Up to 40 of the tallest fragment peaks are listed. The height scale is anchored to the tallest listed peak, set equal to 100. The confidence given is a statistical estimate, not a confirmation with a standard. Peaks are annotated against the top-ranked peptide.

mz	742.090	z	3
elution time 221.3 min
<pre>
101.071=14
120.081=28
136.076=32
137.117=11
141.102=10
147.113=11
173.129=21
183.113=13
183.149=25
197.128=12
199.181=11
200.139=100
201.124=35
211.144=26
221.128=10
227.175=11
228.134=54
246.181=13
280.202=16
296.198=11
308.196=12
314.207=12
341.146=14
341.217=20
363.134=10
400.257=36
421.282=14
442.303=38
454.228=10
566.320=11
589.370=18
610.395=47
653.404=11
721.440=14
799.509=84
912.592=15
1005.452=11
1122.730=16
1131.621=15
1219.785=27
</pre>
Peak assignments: 101.071 (Imm-Q); 120.081 (Imm-F); 147.113 (y1); 173.129 (y3^2+); 183.113 (int LS-18); 183.149 (int PI-28); 197.128 (int PV); 199.181 (int IL-28); 200.139 (a2); 201.124 (int LS); 211.144 (int PI); 227.175 (int IL); 228.134 (b2); 246.181 (y2); 296.198 (int PVV); 308.196 (int PPI); 314.207 (int ILS); 341.217 (b3); 363.134 (int QSM(ox)); 400.257 (y7^2+); 421.282 (int PPII); 442.303 (y4); 589.370 (y5); 610.395 (y11^2+); 653.404 (int PLFPVV); 799.509 (y7); 912.592 (y8); 1122.730 (y10); 1219.785 (y11)
Matches:
  NILSSQSM(ox)QPPIIPLFPVVK (confidence 0.99)
Calculated monoisotopic mass: 2223.2337 Da; Intensity explained: 83%; Bonds covered: 11 of 19; From protein: Rap guanine nucleotide exchange factor 6 (RAPGEF6, Q8TEU7); Position in protein: 998-1017; Protein's organism: Homo sapiens; Neutral mass: 2223.248 Da; Stretches of unproven order: N1-I2, S4-Q9, P11-I12, P14-L15

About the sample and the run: The sample was taken from Homo sapiens. Recorded for this sample: material: formalin-fixed paraffin-embedded tumor tissue; clinical group: diffuse large B-cell lymphoma; mixed: patient tumor and super-SILAC cell line standard; extract: tryptic peptides, strong anion exchange fractionation. The proteins were cleaved with trypsin. The fragmentation method was HCD.